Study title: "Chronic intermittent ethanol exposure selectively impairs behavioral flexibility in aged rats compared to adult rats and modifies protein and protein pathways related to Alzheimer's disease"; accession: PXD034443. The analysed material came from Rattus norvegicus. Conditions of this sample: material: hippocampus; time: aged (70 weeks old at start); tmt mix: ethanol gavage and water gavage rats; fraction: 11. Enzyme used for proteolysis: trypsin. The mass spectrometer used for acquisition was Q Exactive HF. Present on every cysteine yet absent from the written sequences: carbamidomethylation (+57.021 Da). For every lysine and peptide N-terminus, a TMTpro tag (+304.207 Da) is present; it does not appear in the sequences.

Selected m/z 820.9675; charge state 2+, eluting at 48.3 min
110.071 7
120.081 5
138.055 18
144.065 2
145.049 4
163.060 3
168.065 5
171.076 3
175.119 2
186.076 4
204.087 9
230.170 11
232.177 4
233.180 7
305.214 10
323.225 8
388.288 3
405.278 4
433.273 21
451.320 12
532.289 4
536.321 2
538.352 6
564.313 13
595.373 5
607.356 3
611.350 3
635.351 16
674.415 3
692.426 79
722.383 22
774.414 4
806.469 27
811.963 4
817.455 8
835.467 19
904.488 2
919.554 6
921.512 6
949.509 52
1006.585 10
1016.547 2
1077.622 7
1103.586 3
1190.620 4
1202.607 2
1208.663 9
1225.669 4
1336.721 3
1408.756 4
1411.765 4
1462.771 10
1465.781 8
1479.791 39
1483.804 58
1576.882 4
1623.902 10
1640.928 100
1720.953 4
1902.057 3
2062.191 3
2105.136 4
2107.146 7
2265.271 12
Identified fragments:
451.320,y1
538.352,y2
595.373,y3
692.426,y4
806.469,y5
919.554,y6
1006.585,y7
1077.622,y8
1208.663,y9
433.273,b1
564.313,b2
635.351,b3
722.383,b4
835.467,b5
949.509,b6
1103.586,b8
1190.620,b9
674.415,y4-H2O
817.455,b5-H2O
405.278,a1
536.321,a2
607.356,a3
921.512,a6
811.963,precursor-H2O 2+
1640.928,precursor
305.214,whole tag
Interpretation: QMASLNPGSK
Posterior probability: 99%
Other contenders: nothing close
PTMs: only the fixed ones
Monoisotopic mass: 1639.9213 Da
Error: -0.5 ppm
Explained intensity: 61%
Backbone bonds with an ion: 9 of 9
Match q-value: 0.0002
Order not fixed by the main ion series: none